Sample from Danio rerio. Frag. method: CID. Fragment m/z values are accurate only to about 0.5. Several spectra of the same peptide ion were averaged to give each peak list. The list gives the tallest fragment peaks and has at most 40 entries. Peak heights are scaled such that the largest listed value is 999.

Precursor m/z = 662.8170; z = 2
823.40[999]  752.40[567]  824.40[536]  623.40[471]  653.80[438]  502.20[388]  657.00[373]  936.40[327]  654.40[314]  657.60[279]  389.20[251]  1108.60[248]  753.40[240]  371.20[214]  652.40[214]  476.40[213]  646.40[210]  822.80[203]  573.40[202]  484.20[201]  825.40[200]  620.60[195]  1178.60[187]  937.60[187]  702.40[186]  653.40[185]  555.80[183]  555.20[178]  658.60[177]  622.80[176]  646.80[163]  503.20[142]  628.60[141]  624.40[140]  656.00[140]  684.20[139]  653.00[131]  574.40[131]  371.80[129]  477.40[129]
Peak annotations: 476.40 = y4, 623.40 = y5, 752.40 = y6, 823.40 = y7, 1108.60 = y10, 502.20 = b5, 573.40 = b6, 702.40 = b7, 1178.60 = b11, 484.20 = b5-H2O, 684.20 = b7-H2O, 371.20 = b4-H2O or y3-H2O, 389.20 = b4 or y3, 555.20 = b6-H2O or y10++, 936.40 = y8 or b9, 653.80 = precursor-H2O++, 503.20 = b5 iso1, 624.40 = y5 iso1, 753.40 = y6 iso1, 824.40 = y7 iso1
Leading candidate: DTGDIAEFSEIK, probability 99%
Modified residues: none | Chemical formula: C57H89N13O23 | Theoretical neutral mass: 1323.6194 Da | Species: Danio rerio